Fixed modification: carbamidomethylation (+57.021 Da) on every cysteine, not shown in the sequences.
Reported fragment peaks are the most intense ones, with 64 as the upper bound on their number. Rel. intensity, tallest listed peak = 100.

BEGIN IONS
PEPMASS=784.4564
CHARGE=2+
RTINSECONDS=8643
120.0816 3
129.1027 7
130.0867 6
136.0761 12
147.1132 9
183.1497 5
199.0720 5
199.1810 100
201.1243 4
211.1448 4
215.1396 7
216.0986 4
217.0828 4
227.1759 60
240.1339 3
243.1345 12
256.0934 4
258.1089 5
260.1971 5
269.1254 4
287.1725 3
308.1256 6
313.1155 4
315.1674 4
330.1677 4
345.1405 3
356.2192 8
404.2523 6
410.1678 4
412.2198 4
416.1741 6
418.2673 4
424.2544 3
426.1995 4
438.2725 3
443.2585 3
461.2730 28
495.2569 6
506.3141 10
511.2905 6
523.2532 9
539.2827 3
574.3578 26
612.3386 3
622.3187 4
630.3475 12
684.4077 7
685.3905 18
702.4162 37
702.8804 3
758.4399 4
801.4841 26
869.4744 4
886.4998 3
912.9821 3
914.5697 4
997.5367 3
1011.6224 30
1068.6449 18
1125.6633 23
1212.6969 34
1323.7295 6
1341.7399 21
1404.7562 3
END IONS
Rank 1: LLESGGPLVQLGGSLK, probability 99%
Modifications: none
Molecular formula: C70H122N18O22
Error: +0.1 ppm
Share of listed intensity explained: 79%
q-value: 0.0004
Neutral mass: 1566.898 Da
Order not fixed by the main ion series: G13-S14
Ions assigned: y1-H2O at 129.1027; y1-NH3 at 130.0867; y1 at 147.1132; int. PL-CO at 183.1497; int. ES-H2O at 199.0720; a2 at 199.1810; int. SL at 201.1243; int. PL at 211.1448; int. LE-CO at 215.1396; int. ES at 217.0828; b2 at 227.1759; int. LE at 243.1345; y2 at 260.1971; int. LGGS at 315.1674; int. LES at 330.1677; b3 at 356.2192; y4 at 404.2523; int. PLVQ at 438.2725; y5 at 461.2730; y10^2 at 506.3141; b6-H2O at 539.2827; y6 at 574.3578; y7-H2O at 684.4077; y7-NH3 at 685.3905; y7 at 702.4162; y8 at 801.4841; y9 at 914.5697; y10 at 1011.6224; y11 at 1068.6449; y12 at 1125.6633; y13 at 1212.6969; y14-H2O at 1323.7295; y14 at 1341.7399

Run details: The digest was prepared with trypsin. The measurements used Q Exactive HF as the mass spectrometer and HCD for fragmentation.